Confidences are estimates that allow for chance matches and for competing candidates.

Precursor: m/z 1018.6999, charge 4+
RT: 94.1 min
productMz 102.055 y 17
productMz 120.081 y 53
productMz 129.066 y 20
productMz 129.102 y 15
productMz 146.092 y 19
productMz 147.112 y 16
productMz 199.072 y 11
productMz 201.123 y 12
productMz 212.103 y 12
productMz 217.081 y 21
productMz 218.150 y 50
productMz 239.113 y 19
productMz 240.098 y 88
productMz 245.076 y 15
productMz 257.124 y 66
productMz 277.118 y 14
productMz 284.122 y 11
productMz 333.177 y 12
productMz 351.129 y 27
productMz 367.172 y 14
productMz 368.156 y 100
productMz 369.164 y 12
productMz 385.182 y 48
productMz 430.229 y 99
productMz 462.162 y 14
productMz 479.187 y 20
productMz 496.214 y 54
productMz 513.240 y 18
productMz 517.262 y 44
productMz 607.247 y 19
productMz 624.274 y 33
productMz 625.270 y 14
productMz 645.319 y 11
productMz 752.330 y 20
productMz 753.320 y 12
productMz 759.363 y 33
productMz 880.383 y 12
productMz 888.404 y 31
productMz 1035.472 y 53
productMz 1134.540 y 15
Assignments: y1 +K = 147.112, y2 +A = 218.150, y3 +D = 333.177, y4 +P = 430.229, y5 +S = 517.262, y6 +Q = 645.319, y7 +N = 759.363, y8 +E = 888.404, y9 +F = 1035.472, y10 +V = 1134.540, b2 +[-17.0265]-QQ = 240.098, b3 +Q = 368.156, b4 +Q = 496.214, b5 +Q = 624.274, b6 +Q = 752.330, b7 +Q = 880.383, y1-H2O = 129.102, y2-NH3 = 201.123, b3-NH3 = 351.129, b4-NH3 = 479.187, b5-NH3 = 607.247, a2 = 212.103, internal SE-H2O = 199.072, internal SE = 217.081, internal ED = 245.076, internal QQ = 257.124, internal FE = 277.118, internal PDA = 284.122, internal QQQ = 385.182, internal QQQQ = 513.240, E immonium = 102.055, F immonium = 120.081
Sequence: [-17.0265]-QQQQQQQQQQQEQQHSSFEDELSEVFENQSPDAK, 90%
Formula: C168H251N51O68
Precursor mass error: -1.1 ppm
Share of listed intensity explained: 89%
Protein: Chromogranin-A (Chga, P26339)
Neutral mass: 4070.770 Da
Order not fixed by the main ion series: Q1-Q2, Q8-E24

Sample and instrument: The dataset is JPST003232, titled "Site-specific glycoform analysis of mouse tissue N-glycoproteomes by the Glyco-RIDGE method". Organism(s): Mus musculus. Recorded for this sample: material: stomach. The sample was digested using trypsin. Acquired on LTQ Orbitrap Velos.